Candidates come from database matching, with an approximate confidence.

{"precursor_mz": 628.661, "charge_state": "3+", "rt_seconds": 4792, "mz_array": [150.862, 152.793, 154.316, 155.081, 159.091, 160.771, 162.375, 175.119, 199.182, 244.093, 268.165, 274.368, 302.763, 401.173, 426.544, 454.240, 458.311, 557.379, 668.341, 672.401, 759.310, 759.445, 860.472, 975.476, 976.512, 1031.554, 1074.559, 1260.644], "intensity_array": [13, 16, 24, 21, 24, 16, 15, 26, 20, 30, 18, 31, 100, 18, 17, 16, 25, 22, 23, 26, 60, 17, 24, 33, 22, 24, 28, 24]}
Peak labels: 175.119 (y1 +R), 458.311 (y4 +LAV), 557.379 (y5 +V), 672.401 (y6 +D), 860.472 (y8 +GM), 975.476 (y9 +D), 1074.559 (y10 +V), 1260.644 (y11 +W), 244.093 (b3 +GDA), 268.165 (int. LPG), 668.341 (int. PGIWVD), 159.091 (W immonium)
Peptide call: GDALPGIWVDGMDVLAVR, probability 99%
Elemental formula: C84H134N22O25S | Monoisotopic mass: 1882.9611 Da | Share of listed intensity explained: 41% | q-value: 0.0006

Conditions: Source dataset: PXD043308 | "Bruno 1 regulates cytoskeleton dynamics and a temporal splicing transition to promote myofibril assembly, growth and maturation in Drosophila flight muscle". The sample comes from Drosophila melanogaster. The sample: material: flight muscle. Digestion of the proteins employed trypsin. Instrument: Q Exactive HF, HCD.